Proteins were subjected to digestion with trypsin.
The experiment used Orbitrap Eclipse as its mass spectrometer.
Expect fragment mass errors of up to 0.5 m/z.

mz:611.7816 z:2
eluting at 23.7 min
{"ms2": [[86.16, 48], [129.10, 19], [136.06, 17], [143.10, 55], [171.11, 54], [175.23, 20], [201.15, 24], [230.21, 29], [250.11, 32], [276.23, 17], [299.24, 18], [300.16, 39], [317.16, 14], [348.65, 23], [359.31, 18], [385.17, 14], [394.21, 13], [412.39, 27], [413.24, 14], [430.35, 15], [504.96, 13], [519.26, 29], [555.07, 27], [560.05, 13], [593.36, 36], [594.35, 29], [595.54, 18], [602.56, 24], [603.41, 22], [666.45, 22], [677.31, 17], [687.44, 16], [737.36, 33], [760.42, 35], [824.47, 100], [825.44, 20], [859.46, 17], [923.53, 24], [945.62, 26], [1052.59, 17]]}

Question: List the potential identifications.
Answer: GIEVSAM[+15.9949]C[+57.0215]PSR, probability 99%

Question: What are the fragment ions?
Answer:
mz,ion
175.23,y1+
359.31,y3+
519.26,y4+
666.45,y5+
737.36,y6+
824.47,y7+
923.53,y8+
1052.59,y9+
171.11,b2+
300.16,b3+
143.10,a2+
86.16,immonium L/I
825.44,y7+ isotope

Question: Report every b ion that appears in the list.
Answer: b2 and b3.

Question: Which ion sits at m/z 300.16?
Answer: It is b3+ at m/z 300.16: the first 3 residues (GIE), charge 1+.